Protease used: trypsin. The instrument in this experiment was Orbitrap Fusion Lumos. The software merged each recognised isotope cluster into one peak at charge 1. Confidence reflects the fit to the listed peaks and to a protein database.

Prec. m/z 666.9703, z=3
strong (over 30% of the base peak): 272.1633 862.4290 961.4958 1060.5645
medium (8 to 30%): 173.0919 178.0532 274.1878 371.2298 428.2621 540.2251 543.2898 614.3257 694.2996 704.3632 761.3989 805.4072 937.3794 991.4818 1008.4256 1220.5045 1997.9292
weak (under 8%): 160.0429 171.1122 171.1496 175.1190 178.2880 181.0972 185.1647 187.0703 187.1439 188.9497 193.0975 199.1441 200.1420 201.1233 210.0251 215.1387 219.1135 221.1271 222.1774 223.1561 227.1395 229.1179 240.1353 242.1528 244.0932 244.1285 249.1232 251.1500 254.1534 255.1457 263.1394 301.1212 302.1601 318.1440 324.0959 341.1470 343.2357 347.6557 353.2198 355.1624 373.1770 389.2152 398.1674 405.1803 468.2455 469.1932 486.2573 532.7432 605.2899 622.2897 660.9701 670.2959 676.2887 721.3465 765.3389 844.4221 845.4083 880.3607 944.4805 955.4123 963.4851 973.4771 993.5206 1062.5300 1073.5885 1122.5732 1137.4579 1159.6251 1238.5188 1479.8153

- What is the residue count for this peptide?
  19 residues.

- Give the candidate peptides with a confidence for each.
  HLC(+57.02)EPGADGAETFADGVPR - confident, 99%

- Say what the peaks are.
  175.1190 -> y1, 428.2621 -> y4, 543.2898 -> y5, 614.3257 -> y6, 761.3989 -> y7, 862.4290 -> y8, 991.4818 -> y9, 1062.5300 -> y10, 251.1500 -> b2, 540.2251 -> b4, 694.2996 -> b6, 347.6557 -> b6(2+), 765.3389 -> b7, 880.3607 -> b8, 937.3794 -> b9, 469.1932 -> b9(2+), 1008.4256 -> b10, 1137.4579 -> b11, 1238.5188 -> b12, 255.1457 -> y2-17, 263.1394 -> y5-18(2+), 844.4221 -> y8-18, 845.4083 -> y8-17, 973.4771 -> y9-18, 721.3465 -> y15-18(2+), 676.2887 -> b6-18, 1220.5045 -> b12-18, 223.1561 -> a2, 660.9701 -> parent-18(3+), 187.0703 -> int AD, 219.1135 -> int FA, 221.1271 -> int TF-28, 244.0932 -> int GAD, 249.1232 -> int TF, 341.1470 -> int PGAD, 355.1624 -> int EPGA, 398.1674 -> int PGADG

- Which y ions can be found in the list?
  y1, y4, y5, y6, y7, y8, y9 and y10.

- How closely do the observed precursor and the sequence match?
  The m/z calculates to 666.9707, so the error is -0.5 ppm.